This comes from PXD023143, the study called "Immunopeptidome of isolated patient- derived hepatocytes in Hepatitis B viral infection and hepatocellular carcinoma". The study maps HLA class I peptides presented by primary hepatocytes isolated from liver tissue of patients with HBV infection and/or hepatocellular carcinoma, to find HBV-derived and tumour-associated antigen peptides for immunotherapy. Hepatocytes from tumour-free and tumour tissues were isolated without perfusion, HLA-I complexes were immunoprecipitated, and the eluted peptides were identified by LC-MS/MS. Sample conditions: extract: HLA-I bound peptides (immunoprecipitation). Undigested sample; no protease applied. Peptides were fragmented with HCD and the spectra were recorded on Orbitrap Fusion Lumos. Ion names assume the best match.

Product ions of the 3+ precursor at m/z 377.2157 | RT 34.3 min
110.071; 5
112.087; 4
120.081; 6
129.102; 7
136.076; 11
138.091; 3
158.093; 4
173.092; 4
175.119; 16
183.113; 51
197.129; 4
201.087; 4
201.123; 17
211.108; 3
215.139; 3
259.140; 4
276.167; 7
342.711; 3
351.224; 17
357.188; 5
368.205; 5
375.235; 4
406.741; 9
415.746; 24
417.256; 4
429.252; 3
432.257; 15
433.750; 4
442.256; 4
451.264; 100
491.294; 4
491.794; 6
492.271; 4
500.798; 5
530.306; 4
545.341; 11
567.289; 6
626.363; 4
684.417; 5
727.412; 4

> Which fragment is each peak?
175.119 y1 +R; 276.167 y2 +T; 375.235 y3 +V; 432.257 y4 +G; 545.341 y5 +L; 351.224 y6(2+) +R; 415.746 y7(2+) +E; 451.264 y8(2+) +A; 500.798 y9(2+) +V; 158.093 y1-NH3; 259.140 y2-NH3; 684.417 y6-NH3; 342.711 y6-NH3(2+); 406.741 y7-H2O(2+); 442.256 y8-H2O(2+); 491.794 y9-H2O(2+); 211.108 b2-H2O; 567.289 b5-H2O; 201.123 a2; 173.092 AE-CO internal; 201.087 AE internal; 357.188 AER internal; 112.087 imm R-NH3

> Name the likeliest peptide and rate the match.
EVAERLGVTR
Confidence in the match: firm

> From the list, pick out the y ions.
y1, y2, y3, y4, y5, y6, y7, y8 and y9.

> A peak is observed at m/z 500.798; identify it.
The identity of the m/z 500.798 peak is y9(2+): the last 9 residues (VAERLGVTR), charge 2+.

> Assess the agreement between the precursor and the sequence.
The calculated m/z equals 377.2157; accordingly, the error equals +0.1 ppm.

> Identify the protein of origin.
Microtubule-actin cross-linking factor 1, isoforms 1/2/3/4/5 (MACF1, Q9UPN3), residues 260 to 269.